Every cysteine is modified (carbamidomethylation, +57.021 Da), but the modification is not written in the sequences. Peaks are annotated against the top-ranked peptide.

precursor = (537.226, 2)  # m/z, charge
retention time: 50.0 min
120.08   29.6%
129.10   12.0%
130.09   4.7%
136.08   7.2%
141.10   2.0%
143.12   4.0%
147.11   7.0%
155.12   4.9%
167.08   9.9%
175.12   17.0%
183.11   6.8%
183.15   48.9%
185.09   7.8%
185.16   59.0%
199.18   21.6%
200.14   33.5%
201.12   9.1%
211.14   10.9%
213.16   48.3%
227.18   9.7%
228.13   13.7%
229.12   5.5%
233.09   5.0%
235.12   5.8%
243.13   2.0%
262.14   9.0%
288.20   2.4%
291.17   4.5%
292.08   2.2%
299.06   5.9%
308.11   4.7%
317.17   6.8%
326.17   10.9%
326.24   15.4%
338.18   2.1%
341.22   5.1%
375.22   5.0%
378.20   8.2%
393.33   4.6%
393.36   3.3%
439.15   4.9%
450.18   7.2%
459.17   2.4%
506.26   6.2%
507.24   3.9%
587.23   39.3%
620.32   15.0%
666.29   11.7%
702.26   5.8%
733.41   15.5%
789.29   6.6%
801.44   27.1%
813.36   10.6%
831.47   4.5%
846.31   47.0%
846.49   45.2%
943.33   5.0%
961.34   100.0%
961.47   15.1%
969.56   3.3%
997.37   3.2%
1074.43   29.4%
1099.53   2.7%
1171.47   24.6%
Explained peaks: 147.11 y1, 262.14 y2, 375.22 y3, 506.26 y4, 666.29 y5, 813.36 y6, 129.10 y1-H2O, 130.09 y1-NH3, 233.09 a2, 120.08 immonium F
Possible identities:
* EMFCMIDK (0.90)
Modifications: only the fixed ones | Monoisotopic mass: 1072.4392 Da | Intensity explained: 11% | Backbone bonds with an ion: 6 of 7 | Neutral mass: 1072.437 Da
Likely co-fragmented peptide: VILIPIDGSDHCDR, charge 3, m/z 537.27; its peaks: 175.12 y1, 213.16 b2, 326.24 b3, 450.18 y3, 587.23 y4, 702.26 y5, 789.29 y6, 846.31 y7, 961.34 y8, 1074.43 y9, 1171.47 y10

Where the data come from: The sample was sourced from Schistosoma mansoni. Recorded for this sample: material: esophageal fragment of adult worm; time: adult, 45 days after mouse infection. Cleaved with trypsin. Acquired on Q Exactive HF.